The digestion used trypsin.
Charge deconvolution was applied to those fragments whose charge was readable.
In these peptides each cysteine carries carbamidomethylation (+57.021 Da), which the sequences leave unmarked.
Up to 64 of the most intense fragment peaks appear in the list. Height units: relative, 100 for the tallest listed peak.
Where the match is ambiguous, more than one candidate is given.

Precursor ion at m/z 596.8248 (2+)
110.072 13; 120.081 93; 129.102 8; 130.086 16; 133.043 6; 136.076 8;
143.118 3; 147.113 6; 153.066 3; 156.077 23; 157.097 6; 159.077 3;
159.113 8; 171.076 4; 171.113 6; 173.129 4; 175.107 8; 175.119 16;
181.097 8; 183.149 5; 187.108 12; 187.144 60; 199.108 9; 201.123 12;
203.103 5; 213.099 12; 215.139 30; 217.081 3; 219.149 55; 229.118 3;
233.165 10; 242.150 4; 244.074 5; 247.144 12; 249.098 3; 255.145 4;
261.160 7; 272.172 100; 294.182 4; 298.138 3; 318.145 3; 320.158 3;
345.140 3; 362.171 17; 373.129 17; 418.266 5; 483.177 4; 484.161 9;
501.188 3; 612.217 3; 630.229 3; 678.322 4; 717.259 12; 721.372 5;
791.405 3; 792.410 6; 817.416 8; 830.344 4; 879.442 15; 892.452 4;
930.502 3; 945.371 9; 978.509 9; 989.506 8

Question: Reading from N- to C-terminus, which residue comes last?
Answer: K = lysine.

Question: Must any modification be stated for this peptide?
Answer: No, there is none to report.

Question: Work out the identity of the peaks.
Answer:
y1: 147.113
y4: 418.266
y7: 721.372
y8: 792.410
y9: 879.442
y10: 978.509
b2: 215.139
y1-H2O: 129.102
y1-NH3: 130.086
a2: 187.144

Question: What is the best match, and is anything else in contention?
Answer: TLVSASTDSALK - 99%

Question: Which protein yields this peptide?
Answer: E3 ubiquitin-protein ligase COP1 (LOC118278620, A0A9R0DHJ3, Spodoptera frugiperda), residues 596 to 607; number of other genes with the same peptide: 3.